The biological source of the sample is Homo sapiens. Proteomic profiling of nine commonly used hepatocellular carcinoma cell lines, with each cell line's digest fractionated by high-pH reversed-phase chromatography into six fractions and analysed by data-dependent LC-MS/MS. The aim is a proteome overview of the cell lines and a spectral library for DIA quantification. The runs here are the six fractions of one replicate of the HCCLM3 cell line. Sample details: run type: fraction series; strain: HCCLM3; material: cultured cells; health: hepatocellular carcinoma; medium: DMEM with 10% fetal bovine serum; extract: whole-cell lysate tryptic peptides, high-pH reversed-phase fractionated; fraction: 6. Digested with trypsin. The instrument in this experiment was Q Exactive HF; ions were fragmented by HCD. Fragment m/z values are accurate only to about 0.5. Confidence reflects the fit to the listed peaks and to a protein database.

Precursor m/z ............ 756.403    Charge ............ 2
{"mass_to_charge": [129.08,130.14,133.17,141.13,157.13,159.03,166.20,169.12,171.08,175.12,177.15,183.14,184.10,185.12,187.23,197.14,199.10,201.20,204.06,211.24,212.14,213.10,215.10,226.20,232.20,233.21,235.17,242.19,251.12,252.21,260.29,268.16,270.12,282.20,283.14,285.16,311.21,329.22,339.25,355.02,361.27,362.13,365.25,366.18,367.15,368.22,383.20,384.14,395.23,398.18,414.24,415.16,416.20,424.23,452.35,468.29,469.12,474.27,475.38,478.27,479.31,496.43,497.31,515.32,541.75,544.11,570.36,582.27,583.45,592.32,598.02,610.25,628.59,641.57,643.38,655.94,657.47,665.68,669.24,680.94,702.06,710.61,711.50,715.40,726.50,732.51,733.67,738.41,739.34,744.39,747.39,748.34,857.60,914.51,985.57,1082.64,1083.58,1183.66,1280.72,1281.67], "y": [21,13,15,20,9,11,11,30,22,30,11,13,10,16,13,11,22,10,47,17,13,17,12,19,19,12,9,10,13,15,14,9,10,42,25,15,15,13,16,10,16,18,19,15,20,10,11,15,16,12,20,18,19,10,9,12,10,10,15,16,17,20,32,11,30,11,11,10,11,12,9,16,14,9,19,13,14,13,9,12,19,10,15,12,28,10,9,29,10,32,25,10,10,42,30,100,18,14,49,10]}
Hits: {"C[Carbamidomethyl]APTPAGLSLQLQR": 0.99}
Formula: C64H110N20O20S
Share of listed intensity explained: 30%
Bond coverage: 10 of 13
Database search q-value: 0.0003
Protein: DALR anticodon-binding domain-containing protein 3 (DALRD3, Q5D0E6)
Protein positions: 78-91
Species: Homo sapiens
Peak annotations: 175.12 = y1; 416.20 = y3; 657.47 = y5; 744.39 = y6; 857.60 = y7; 914.51 = y8; 985.57 = y9; 1082.64 = y10; 1183.66 = y11; 592.32 = y11++; 1280.72 = y12; 232.20 = b2; 329.22 = b3; 157.13 = y1-H2O; 285.16 = y2-H2O; 311.21 = b3-H2O; 204.06 = a2; 747.39 = precursor-H2O++; 1083.58 = y10 13C; 1281.67 = y12 13C